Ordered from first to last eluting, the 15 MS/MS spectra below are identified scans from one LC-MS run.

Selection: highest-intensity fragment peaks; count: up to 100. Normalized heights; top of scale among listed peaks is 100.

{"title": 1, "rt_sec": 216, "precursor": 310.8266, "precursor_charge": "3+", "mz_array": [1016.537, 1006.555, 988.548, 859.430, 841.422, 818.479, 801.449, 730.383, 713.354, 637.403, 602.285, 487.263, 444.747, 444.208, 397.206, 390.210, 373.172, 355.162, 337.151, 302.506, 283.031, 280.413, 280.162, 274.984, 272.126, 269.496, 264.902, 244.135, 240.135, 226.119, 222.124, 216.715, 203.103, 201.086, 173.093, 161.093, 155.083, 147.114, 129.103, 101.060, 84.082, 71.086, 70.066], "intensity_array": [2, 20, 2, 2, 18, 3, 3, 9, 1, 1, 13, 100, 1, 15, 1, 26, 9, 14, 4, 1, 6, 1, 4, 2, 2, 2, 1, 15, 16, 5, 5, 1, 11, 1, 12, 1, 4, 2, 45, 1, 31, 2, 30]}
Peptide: AEKDPGRSA
Estimated probability: 99%
Also possible: none
Peak labels: 487.263 is y5 | 84.082 is Imm-K-NH3 | 70.066 is Imm-P | 390.210 is y4 | 841.422 is b8 | 244.135 is y5^2 | 444.208 is b4 | 355.162 is EKD-H2O internal | 602.285 is y6 | 173.093 is a2 | 730.383 is y7 | 373.172 is EKD internal | 155.083 is PG internal | 859.430 is y8 | 201.086 is b2 | 713.354 is y7-NH3

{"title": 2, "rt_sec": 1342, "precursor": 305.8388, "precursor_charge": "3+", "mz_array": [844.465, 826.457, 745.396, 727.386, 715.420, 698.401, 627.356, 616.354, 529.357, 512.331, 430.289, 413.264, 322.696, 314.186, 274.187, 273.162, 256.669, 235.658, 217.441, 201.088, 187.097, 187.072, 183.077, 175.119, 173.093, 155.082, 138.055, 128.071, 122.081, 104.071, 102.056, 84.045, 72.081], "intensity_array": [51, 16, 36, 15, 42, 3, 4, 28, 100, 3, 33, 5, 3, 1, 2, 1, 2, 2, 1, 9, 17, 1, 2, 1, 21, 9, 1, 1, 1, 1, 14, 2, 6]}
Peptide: AEADVRRV
Estimated probability: 99%
Also possible: none
Peak labels: 529.357 is y4 | 844.465 is y7 | 715.420 is y6 | 430.289 is y3 | 173.093 is a2 | 826.457 is y7-H2O | 102.056 is Imm-E | 201.088 is b2 | 72.081 is Imm-V | 413.264 is y3-NH3 | 627.356 is y5-NH3 | 512.331 is y4-NH3 | 698.401 is y6-NH3 | 322.696 is y5^2 | 84.045 is Imm-E-H2O | 256.669 is y4-NH3^2 | 183.077 is b2-H2O | 274.187 is y2 | 314.186 is y5-NH3^2 | 187.072 is AD internal

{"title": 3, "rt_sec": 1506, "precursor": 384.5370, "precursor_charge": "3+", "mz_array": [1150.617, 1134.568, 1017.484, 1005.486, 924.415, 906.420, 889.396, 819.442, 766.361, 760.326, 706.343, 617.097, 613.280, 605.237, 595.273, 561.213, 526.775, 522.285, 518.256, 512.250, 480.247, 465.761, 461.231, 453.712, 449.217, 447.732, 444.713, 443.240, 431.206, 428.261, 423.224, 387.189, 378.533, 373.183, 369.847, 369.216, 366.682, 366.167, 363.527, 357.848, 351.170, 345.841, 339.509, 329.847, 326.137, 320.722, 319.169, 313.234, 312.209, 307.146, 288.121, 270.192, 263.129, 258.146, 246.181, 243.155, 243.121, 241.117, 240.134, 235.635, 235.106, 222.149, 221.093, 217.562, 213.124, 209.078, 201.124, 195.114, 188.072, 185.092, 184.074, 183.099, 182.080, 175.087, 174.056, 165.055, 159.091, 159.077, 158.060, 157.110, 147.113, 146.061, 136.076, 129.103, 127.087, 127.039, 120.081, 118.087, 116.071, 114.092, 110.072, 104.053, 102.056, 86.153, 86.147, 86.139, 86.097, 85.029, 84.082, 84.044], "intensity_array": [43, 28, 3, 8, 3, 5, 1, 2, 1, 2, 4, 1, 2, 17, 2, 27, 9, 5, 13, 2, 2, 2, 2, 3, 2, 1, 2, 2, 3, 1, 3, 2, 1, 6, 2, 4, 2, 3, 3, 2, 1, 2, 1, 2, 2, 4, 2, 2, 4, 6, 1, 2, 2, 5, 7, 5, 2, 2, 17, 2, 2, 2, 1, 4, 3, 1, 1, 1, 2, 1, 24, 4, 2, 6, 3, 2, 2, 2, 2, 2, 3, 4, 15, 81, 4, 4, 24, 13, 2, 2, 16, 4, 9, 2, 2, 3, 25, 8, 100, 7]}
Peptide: KEKEDFEKV
Estimated probability: 99%
Also possible: none
Peak labels: 84.082 is Imm-K-NH3 | 120.081 is Imm-F | 240.134 is b2-H2O | 118.087 is y1 | 102.056 is Imm-E | 1005.486 is y8-H2O | 84.044 is Imm-E-H2O | 246.181 is y2 | 307.146 is b5-NH3^2 | 906.420 is b7 | 522.285 is y4 | 258.146 is b2 | 369.216 is b3-NH3 | 1017.484 is b8-NH3 | 453.712 is b7^2 | 512.250 is y8^2 | 613.280 is b5-NH3 | 319.169 is y5^2 | 241.117 is b2-NH3 | 444.713 is b7-H2O^2 | 378.533 is prec-H2O^3 | 766.361 is y6 | 889.396 is b7-NH3 | 447.732 is y7^2

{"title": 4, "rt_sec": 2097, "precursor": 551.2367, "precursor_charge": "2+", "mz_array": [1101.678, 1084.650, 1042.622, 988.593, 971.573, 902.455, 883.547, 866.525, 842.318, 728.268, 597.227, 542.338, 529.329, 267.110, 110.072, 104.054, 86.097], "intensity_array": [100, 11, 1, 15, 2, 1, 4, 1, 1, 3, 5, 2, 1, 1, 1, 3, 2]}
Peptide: HETDNMNQI
Estimated probability: 90%
Also possible: none
Peak labels: 597.227 is b5 | 728.268 is b6 | 104.054 is Imm-M | 86.097 is Imm-L/I | 110.072 is Imm-H | 267.110 is b2 | 842.318 is b7

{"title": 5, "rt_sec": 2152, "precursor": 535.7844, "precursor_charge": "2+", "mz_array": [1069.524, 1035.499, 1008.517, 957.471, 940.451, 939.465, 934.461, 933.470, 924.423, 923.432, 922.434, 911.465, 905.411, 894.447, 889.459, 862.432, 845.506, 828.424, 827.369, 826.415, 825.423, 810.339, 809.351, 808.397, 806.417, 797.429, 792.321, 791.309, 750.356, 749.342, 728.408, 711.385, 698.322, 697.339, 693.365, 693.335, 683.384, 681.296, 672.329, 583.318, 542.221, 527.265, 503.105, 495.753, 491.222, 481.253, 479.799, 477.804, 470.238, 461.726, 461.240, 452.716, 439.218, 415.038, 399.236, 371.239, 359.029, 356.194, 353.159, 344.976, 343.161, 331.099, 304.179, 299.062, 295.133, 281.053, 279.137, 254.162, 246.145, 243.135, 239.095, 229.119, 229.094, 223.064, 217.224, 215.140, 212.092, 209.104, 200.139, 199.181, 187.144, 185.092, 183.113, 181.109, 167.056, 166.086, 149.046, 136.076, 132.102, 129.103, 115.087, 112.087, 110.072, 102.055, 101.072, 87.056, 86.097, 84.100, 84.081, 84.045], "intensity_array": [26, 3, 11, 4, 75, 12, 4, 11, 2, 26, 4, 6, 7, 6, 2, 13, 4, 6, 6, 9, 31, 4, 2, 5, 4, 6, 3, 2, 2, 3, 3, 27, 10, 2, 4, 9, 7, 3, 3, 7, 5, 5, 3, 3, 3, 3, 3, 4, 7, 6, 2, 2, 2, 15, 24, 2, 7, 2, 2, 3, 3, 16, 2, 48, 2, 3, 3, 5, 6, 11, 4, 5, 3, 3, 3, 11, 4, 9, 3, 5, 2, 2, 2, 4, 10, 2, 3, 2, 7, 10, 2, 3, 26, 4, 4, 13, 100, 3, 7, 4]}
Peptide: IERPSQNNI
Estimated probability: 99%
Also possible: none
Peak labels: 86.097 is Imm-L/I | 940.451 is y8-NH3 | 825.423 is b7 | 711.385 is b6 | 399.236 is b3 | 87.056 is Imm-N | 939.465 is b8 | 215.140 is a2 | 243.135 is b2 | 583.318 is b5 | 683.384 is a6 | 470.238 is b8^2 | 132.102 is y1 | 828.424 is y7 | 911.465 is a8 | 461.726 is b8-NH3^2 | 246.145 is y2 | 797.429 is a7 | 808.397 is b7-NH3 | 527.265 is prec-NH3^2 | 229.119 is y2-NH3 | 254.162 is RP internal | 102.055 is Imm-E | 922.434 is b8-NH3 | 693.365 is b6-H2O | 101.072 is Imm-Q | 84.045 is Imm-E-H2O | 957.471 is y8 | 112.087 is Imm-R-NH3 | 343.161 is y3-NH3 | 229.094 is NN internal | 672.329 is y6 | 356.194 is b6^2 | 185.092 is PS internal | 371.239 is a3

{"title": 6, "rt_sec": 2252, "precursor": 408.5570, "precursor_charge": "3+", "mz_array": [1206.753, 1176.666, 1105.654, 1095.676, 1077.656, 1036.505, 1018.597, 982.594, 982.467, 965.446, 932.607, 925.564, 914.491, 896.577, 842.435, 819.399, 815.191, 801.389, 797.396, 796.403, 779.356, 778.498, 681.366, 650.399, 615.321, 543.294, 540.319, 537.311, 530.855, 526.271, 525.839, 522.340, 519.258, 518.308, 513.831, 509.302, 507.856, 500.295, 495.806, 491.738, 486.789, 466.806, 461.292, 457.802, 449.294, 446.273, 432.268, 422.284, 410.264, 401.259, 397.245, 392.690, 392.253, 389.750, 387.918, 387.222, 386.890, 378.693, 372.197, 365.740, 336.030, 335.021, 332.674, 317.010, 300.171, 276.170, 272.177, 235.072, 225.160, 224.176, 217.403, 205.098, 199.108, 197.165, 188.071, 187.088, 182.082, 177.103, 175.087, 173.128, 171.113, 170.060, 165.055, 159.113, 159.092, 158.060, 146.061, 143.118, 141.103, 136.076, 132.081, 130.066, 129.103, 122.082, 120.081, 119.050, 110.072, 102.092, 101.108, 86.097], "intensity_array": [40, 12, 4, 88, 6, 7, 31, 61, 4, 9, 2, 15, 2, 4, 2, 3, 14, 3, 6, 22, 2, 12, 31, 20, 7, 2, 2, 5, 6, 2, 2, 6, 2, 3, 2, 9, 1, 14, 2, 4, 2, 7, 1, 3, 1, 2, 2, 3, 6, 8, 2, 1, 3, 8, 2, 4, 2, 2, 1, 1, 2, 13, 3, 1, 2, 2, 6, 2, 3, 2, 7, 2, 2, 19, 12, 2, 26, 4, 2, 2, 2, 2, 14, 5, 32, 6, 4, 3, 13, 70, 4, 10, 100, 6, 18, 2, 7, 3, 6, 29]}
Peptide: KLWDGRTGKY
Estimated probability: 99%
Also possible: none
Peak labels: 136.076 is Imm-Y | 159.092 is Imm-W | 681.366 is y6 | 86.097 is Imm-L/I | 182.082 is y1 | 796.403 is y7 | 965.446 is y8-NH3 | 101.108 is a1 | 491.738 is y8^2 | 982.467 is y8 | 332.674 is y6-NH3^2 | 225.160 is b2-NH3 | 543.294 is b4 | 779.356 is y7-NH3 | 526.271 is b4-NH3 | 914.491 is b8 | 224.176 is b2-H2O | 372.197 is GRTG internal
Likely also present: KLGFKIRKAY (3+, m/z 408.59): 650.399 is y5 | 778.498 is y6 | 925.564 is y7 | 1095.676 is y9

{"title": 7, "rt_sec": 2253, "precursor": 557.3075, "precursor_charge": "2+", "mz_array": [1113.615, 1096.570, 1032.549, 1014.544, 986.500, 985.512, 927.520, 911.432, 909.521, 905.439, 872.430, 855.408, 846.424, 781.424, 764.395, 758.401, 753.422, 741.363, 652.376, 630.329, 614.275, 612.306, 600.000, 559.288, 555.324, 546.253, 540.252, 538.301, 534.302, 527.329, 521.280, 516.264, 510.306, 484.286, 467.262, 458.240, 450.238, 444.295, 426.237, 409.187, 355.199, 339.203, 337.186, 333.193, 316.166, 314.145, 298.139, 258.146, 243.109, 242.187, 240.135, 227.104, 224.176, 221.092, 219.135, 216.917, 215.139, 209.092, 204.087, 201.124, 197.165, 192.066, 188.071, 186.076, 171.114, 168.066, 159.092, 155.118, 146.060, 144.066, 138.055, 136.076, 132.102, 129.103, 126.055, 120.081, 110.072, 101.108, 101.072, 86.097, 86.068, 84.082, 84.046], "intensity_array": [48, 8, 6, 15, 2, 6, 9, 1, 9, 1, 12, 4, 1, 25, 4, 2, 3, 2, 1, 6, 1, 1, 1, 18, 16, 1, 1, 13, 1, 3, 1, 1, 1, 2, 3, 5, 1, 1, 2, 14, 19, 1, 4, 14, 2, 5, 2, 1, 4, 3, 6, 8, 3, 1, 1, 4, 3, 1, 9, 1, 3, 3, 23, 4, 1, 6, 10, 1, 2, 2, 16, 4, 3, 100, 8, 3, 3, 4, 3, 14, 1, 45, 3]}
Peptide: KLNQAPEKW
Estimated probability: 99%
Also possible: none
Peak labels: 1113.615 is prec | 84.082 is Imm-K-NH3 | 781.424 is b7 | 355.199 is PEK internal | 559.288 is y4 | 555.324 is b5 | 333.193 is y2 | 86.097 is Imm-L/I | 538.301 is b5-NH3 | 872.430 is y7 | 159.092 is Imm-W | 909.521 is b8 | 630.329 is y5 | 985.512 is y8 | 314.145 is NQA internal | 764.395 is b7-NH3 | 855.408 is y7-NH3 | 101.108 is a1 | 337.186 is PEK-H2O internal | 84.046 is Imm-E-H2O | 242.187 is b2 | 527.329 is a5 | 224.176 is b2-H2O | 753.422 is a7 | 467.262 is b4-NH3 | 101.072 is Imm-Q | 741.363 is y6-NH3 | 298.139 is APE internal | 426.237 is APEK internal | 484.286 is b4 | 316.166 is y2-NH3 | 612.306 is y5-H2O | 339.203 is b3-NH3 | 652.376 is b6

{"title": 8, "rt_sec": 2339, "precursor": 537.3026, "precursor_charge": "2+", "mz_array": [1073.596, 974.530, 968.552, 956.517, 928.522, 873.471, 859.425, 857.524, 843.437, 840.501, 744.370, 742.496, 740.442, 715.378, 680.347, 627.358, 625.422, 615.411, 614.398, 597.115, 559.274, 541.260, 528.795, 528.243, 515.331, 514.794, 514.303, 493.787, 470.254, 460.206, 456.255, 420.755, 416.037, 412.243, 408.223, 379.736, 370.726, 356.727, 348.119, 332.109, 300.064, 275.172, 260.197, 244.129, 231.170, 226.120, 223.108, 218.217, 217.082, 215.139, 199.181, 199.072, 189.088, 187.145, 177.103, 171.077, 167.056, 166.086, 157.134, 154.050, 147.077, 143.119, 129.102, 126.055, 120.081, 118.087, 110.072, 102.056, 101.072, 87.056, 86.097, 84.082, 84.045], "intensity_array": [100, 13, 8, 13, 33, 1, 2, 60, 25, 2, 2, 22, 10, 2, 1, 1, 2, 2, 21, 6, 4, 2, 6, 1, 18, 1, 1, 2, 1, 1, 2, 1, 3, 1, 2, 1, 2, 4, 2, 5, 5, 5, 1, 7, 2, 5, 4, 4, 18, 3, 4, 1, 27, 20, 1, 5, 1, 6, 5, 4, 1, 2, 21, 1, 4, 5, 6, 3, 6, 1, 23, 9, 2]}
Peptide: SEDKVRQLV
Estimated probability: 99%
Also possible: none
Peak labels: 1073.596 is prec | 857.524 is y7 | 928.522 is a8 | 189.088 is a2 | 843.437 is b7 | 86.097 is Imm-L/I | 742.496 is y6 | 614.398 is y5 | 217.082 is b2 | 515.331 is y4 | 956.517 is b8 | 84.082 is Imm-K-NH3 | 968.552 is y8-H2O | 244.129 is DK internal | 101.072 is Imm-Q | 528.795 is prec-NH3^2 | 118.087 is y1 | 332.109 is b3 | 559.274 is b5 | 102.056 is Imm-E | 231.170 is y2 | 493.787 is y8^2 | 715.378 is b6 | 541.260 is b5-H2O | 84.045 is Imm-E-H2O | 840.501 is y7-NH3 | 199.072 is b2-H2O | 420.755 is y7-NH3^2 | 460.206 is b4 | 470.254 is b8-NH3^2

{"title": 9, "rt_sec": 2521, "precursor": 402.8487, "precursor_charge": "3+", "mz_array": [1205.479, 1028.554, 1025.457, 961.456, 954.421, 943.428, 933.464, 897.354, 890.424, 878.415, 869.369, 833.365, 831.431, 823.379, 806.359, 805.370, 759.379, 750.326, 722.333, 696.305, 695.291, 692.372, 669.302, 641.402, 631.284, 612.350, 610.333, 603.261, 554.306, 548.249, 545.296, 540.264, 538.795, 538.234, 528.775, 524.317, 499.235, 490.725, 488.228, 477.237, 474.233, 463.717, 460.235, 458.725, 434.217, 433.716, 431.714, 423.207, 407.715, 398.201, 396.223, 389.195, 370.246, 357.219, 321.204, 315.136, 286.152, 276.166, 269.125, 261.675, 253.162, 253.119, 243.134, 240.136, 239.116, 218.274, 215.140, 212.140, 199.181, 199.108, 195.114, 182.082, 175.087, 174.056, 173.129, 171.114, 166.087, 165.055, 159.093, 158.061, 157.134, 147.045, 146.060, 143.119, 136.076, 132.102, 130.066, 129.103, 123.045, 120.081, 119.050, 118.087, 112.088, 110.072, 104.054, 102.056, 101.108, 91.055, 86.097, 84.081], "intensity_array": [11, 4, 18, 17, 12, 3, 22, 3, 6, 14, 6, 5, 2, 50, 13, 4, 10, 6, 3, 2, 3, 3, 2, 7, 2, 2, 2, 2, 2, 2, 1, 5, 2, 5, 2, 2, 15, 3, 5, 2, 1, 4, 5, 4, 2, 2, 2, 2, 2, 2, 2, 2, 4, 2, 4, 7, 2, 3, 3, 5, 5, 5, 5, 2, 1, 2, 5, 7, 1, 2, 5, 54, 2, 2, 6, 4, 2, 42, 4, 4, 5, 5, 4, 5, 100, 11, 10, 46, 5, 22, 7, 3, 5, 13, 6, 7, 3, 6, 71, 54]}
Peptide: KM[Oxidation]FDERMAY
Estimated probability: 99%
Also possible: none
Peak labels: 136.076 is Imm-Y | 84.081 is Imm-K-NH3 | 182.082 is y1 | 823.379 is b6 | 120.081 is Imm-F | 1025.457 is b8 | 961.456 is b8-CH4SO | 806.359 is b6-NH3 | 954.421 is b7 | 759.379 is b6-CH4SO | 102.056 is Imm-E | 212.140 is b2-CH4SO | 890.424 is b7-CH4SO | 104.054 is Imm-M | 488.228 is ERMA internal | 538.234 is b4 | 253.119 is y2 | 112.088 is Imm-R-NH3 | 540.264 is y4 | 805.370 is b6-H2O | 101.108 is a1 | 423.207 is b3 | 548.249 is FDER internal | 669.302 is y5 | 474.233 is b4-CH4SO

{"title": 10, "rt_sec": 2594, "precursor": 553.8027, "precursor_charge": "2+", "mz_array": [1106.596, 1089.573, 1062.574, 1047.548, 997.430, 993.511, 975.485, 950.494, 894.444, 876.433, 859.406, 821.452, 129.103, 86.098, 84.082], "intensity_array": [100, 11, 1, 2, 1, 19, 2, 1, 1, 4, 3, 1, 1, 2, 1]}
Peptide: REFGRTEVI
Estimated probability: 90%
Also possible: none
Peak labels: 1106.596 is prec | 876.433 is b7 | 859.406 is b7-NH3 | 86.098 is Imm-L/I | 975.485 is b8 | 950.494 is y8 | 821.452 is y7

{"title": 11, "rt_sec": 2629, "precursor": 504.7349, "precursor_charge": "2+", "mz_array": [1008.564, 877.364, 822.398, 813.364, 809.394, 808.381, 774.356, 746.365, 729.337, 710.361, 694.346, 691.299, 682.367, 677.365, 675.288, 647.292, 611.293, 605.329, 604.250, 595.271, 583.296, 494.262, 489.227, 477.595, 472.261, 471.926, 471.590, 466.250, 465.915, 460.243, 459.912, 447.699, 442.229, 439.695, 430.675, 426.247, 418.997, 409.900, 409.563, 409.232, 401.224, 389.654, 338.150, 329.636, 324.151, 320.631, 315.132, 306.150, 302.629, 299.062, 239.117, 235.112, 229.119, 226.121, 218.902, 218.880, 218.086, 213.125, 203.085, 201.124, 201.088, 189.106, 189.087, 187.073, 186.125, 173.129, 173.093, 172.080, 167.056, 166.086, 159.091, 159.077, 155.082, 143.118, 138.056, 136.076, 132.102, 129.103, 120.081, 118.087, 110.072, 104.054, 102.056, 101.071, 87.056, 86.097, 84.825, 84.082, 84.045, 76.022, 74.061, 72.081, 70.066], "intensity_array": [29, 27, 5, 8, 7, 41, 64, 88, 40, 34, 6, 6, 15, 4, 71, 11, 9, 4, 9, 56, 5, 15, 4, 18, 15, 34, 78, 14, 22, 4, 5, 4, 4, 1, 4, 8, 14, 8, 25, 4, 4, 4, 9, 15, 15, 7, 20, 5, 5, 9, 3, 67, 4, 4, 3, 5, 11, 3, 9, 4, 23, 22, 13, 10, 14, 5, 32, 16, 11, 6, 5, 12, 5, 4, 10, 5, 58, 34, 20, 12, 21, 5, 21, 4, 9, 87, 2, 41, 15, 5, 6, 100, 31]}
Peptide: GEM[Oxidation]RNAVCI
Estimated probability: 98%
Also possible: none
Peak labels: 72.081 is Imm-V | 746.365 is a7 | 86.097 is Imm-L/I | 675.288 is b6 | 235.112 is y2 | 774.356 is b7 | 132.102 is y1 | 710.361 is b7-CH4SO | 877.364 is b8 | 102.056 is Imm-E | 84.045 is Imm-E-H2O | 329.636 is b6-NH3^2 | 159.077 is a2 | 647.292 is a6 | 187.073 is b2 | 87.056 is Imm-N | 338.150 is b6^2 | 611.293 is b6-CH4SO | 604.250 is b5 | 813.364 is b8-CH4SO | 104.054 is Imm-M | 822.398 is y7 | 302.629 is b5^2 | 430.675 is b8-NH3^2 | 489.227 is M[Oxidation]RNA internal

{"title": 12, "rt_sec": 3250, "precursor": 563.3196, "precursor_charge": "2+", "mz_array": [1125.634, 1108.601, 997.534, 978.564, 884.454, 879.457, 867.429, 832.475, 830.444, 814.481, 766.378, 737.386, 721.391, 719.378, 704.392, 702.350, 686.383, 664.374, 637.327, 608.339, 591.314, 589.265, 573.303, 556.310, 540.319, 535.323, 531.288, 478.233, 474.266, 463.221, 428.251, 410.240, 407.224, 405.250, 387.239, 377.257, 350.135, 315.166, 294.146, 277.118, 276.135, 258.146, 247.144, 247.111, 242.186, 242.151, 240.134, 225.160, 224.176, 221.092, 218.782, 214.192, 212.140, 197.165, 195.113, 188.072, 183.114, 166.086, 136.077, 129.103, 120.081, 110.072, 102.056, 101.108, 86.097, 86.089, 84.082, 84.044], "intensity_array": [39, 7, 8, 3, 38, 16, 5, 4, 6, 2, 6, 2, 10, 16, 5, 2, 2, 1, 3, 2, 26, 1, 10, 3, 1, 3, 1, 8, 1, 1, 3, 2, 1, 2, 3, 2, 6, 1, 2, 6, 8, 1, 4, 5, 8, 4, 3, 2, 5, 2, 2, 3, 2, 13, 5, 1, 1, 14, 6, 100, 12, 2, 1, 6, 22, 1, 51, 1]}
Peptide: KIYGEKLQF
Estimated probability: 99%
Also possible: none
Peak labels: 84.082 is Imm-K-NH3 | 1125.634 is prec | 884.454 is y7 | 591.314 is b5 | 86.097 is Imm-L/I | 166.086 is y1 | 120.081 is Imm-F | 573.303 is b5-H2O | 721.391 is y6 | 276.135 is y2-H2O | 242.186 is b2 | 997.534 is y8 | 478.233 is YGEK internal | 277.118 is y2-NH3 | 136.077 is Imm-Y | 101.108 is a1 | 350.135 is YGE internal | 224.176 is b2-H2O | 867.429 is y7-NH3 | 535.323 is y4 | 214.192 is a2 | 428.251 is GEKL internal | 387.239 is b3-H2O | 294.146 is y2 | 814.481 is b7-H2O | 225.160 is b2-NH3 | 377.257 is a3 | 405.250 is b3 | 102.056 is Imm-E | 84.044 is Imm-E-H2O | 315.166 is GEK internal | 463.221 is IYGE internal | 664.374 is y5 | 407.224 is y3
Likely also present: VM[Oxidation]LEYVERA (2+, m/z 563.29): 247.111 is b2 | 474.266 is y4 | 637.327 is y5 | 766.378 is y6 | 879.457 is y7

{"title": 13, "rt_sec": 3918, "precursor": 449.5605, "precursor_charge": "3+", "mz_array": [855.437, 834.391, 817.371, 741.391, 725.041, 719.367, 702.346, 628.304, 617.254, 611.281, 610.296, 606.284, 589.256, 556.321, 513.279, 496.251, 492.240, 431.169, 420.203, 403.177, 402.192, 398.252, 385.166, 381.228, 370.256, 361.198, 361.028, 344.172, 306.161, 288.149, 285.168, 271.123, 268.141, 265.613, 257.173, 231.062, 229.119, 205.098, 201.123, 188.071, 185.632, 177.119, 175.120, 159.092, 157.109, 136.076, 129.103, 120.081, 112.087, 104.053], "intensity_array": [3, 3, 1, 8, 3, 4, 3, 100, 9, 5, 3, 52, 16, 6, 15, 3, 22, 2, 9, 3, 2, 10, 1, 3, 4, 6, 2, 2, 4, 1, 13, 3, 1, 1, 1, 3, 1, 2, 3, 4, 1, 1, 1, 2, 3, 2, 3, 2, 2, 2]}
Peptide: RQLDDLNMRW
Estimated probability: 99%
Also possible: none
Peak labels: 628.304 is b5 | 606.284 is y4 | 492.240 is y3 | 589.256 is y4-NH3 | 513.279 is b4 | 285.168 is b2 | 398.252 is b3 | 741.391 is b6 | 361.198 is y2 | 611.281 is b5-NH3 | 719.367 is y5 | 370.256 is a3 | 610.296 is b5-H2O | 702.346 is y5-NH3 | 496.251 is b4-NH3 | 201.123 is LD-CO internal | 855.437 is b7 | 231.062 is DD internal | 834.391 is y6 | 381.228 is b3-NH3 | 402.192 is NMR internal | 344.172 is y2-NH3 | 112.087 is Imm-R-NH3 | 104.053 is Imm-M | 205.098 is y1 | 159.092 is Imm-W | 268.141 is b2-NH3 | 288.149 is MR internal | 817.371 is y6-NH3 | 257.173 is a2 | 229.119 is LD internal

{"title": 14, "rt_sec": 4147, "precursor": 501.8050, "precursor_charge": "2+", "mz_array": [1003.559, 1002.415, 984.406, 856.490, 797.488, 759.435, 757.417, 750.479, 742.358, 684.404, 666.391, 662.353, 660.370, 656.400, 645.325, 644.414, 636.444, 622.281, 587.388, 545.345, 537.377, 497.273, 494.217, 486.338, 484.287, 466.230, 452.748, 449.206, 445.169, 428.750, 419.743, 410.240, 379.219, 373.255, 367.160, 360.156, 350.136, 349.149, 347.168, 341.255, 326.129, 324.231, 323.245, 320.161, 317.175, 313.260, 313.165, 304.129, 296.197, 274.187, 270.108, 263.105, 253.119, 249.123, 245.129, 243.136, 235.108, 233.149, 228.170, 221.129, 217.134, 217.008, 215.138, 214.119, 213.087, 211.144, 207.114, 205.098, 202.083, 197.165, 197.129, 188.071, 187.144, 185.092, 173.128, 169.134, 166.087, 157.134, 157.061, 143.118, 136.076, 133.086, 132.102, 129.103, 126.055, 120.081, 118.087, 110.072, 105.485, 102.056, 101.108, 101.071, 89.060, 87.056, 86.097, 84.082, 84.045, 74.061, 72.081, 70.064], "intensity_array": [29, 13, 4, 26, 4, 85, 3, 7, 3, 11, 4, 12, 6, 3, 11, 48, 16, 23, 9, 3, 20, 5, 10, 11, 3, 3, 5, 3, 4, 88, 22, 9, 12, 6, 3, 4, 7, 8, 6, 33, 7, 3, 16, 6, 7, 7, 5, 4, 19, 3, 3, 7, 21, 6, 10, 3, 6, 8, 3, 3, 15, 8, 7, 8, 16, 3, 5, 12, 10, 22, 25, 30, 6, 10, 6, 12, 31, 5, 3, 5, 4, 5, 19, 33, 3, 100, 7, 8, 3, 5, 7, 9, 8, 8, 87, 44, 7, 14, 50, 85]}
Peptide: KVIPVVNSF
Estimated probability: 99%
Also possible: none
Peak labels: 120.081 is Imm-F | 86.097 is Imm-L/I | 70.064 is Imm-P | 72.081 is Imm-V | 84.082 is Imm-K-NH3 | 341.255 is b3 | 166.087 is y1 | 856.490 is y8-H2O | 253.119 is y2 | 537.377 is b5 | 296.197 is PVV internal | 636.444 is b6 | 323.245 is b3-H2O | 662.353 is y6 | 645.325 is y6-NH3 | 410.240 is PVVN internal | 87.056 is Imm-N | 349.149 is y3-H2O | 313.260 is a3 | 101.108 is a1 | 350.136 is y3-NH3 | 235.108 is y2-H2O | 497.273 is PVVNS internal | 449.206 is y4-NH3 | 367.160 is y3 | 211.144 is b2-NH3 | 228.170 is b2 | 324.231 is b3-NH3 | 466.230 is y4
Likely also present: FPDGTIVRV (2+, m/z 502.28): 118.087 is y1 | 245.129 is b2 | 274.187 is y2 | 360.156 is b3 | 373.255 is y3 | 486.338 is y4 | 587.388 is y5 | 644.414 is y6 | 759.435 is y7

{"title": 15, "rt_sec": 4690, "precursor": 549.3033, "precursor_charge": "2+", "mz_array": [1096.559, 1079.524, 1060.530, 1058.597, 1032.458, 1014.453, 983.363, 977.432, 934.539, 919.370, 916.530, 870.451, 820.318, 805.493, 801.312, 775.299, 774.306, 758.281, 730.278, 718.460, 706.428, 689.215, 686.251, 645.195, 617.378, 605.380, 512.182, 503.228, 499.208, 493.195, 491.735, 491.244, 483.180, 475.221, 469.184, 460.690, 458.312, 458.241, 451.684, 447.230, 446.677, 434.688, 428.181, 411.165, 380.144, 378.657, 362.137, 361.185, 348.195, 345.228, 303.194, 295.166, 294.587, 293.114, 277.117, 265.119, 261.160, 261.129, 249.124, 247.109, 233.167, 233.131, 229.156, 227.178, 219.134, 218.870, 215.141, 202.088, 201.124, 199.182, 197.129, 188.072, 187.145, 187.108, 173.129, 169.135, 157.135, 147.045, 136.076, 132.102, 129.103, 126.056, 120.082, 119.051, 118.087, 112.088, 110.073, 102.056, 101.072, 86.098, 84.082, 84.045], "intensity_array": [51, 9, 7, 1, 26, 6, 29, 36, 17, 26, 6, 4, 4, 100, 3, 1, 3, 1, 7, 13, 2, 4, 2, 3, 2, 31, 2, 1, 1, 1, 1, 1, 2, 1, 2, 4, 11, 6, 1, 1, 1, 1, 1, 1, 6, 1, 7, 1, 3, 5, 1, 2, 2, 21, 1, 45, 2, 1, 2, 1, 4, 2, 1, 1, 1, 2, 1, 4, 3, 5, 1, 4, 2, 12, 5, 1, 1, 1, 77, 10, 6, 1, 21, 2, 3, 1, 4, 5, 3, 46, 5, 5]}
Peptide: YESLFIRAV
Estimated probability: 99%
Also possible: none
Peak labels: 805.493 is y7 | 136.076 is Imm-Y | 86.098 is Imm-L/I | 265.119 is a2 | 605.380 is y5 | 293.114 is b2 | 120.082 is Imm-F | 934.539 is y8 | 718.460 is y6 | 458.312 is y4 | 362.137 is b3-H2O | 916.530 is y8-H2O | 380.144 is b3 | 173.129 is SL-CO internal | 84.045 is Imm-E-H2O | 345.228 is y3 | 102.056 is Imm-E | 233.167 is LF-CO internal | 348.195 is SLF internal | 118.087 is y1 | 201.124 is SL internal | 261.160 is LF internal | 475.221 is b4-H2O | 112.088 is Imm-R-NH3 | 303.194 is y5^2

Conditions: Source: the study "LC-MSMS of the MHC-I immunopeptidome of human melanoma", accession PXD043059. This one is from Homo sapiens. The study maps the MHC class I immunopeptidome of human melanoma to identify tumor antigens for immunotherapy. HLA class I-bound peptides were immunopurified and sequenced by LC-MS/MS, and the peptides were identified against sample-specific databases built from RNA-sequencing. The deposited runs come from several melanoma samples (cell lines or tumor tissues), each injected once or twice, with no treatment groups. Protease treatment was omitted before the peptides were measured. Instrument of acquisition: orbitrap.